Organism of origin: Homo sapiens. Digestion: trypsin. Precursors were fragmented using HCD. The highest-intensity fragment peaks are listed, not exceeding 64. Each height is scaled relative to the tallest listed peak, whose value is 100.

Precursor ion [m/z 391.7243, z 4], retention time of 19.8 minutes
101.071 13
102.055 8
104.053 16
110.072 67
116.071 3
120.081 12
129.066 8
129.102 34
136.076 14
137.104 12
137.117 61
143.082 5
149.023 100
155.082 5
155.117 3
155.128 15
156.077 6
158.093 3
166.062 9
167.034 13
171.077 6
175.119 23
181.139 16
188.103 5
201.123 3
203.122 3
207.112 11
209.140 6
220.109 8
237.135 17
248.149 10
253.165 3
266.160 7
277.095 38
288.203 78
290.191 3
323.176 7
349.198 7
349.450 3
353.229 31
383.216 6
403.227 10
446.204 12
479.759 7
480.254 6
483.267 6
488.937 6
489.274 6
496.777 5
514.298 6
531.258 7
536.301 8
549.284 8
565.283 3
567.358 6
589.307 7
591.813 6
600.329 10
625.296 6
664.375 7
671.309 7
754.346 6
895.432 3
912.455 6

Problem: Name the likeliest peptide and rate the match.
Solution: VHKQLVRDNADLR (prob. 0.99)

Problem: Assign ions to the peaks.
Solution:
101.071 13 imm Q
102.055 8 ?
104.053 16 ?
110.072 67 imm H
116.071 3 ?
120.081 12 ?
129.066 8 ?
129.102 34 ?
136.076 14 ?
137.104 12 ?
137.117 61 ?
143.082 5 ?
149.023 100 ?
155.082 5 ?
155.117 3 ?
155.128 15 ?
156.077 6 ?
158.093 3 y1-NH3
166.062 9 ?
167.034 13 ?
171.077 6 ?
175.119 23 y1
181.139 16 ?
188.103 5 ?
201.123 3 ?
203.122 3 ?
207.112 11 ?
209.140 6 a2
220.109 8 ?
237.135 17 b2
248.149 10 ?
253.165 3 ?
266.160 7 ?
277.095 38 ?
288.203 78 y2
290.191 3 ?
323.176 7 ?
349.198 7 ?
349.450 3 ?
353.229 31 b6++
383.216 6 ?
403.227 10 y3
446.204 12 ?
479.759 7 y8++
480.254 6 ?
483.267 6 ?
488.937 6 y12+++
489.274 6 y12+++ iso1
496.777 5 ?
514.298 6 ?
531.258 7 ?
536.301 8 y9++
549.284 8 ?
565.283 3 ?
567.358 6 ?
589.307 7 ?
591.813 6 y10-NH3++
600.329 10 y10++
625.296 6 ?
664.375 7 y11++
671.309 7 ?
754.346 6 ?
895.432 3 ?
912.455 6 ?